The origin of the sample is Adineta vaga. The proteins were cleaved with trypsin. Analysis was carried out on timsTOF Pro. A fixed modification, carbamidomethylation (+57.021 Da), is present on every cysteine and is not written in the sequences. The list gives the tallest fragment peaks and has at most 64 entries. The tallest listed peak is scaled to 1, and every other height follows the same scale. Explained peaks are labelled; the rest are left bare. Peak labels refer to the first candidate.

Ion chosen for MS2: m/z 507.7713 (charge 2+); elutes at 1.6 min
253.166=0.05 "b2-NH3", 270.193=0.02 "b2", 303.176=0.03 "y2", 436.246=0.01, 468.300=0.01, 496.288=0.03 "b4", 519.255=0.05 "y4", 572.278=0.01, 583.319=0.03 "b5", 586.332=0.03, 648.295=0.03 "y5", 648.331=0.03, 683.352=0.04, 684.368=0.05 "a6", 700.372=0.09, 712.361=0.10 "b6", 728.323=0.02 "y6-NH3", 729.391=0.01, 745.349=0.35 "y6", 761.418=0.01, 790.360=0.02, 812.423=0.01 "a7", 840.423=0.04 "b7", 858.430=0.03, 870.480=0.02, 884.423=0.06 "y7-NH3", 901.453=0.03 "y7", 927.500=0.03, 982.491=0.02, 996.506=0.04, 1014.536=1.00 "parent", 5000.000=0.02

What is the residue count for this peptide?
8 residues in total.

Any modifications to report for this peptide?
No.

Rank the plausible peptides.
{"IRPESEQR": 0.99}

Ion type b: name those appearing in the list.
b2, b4, b5, b6 and b7.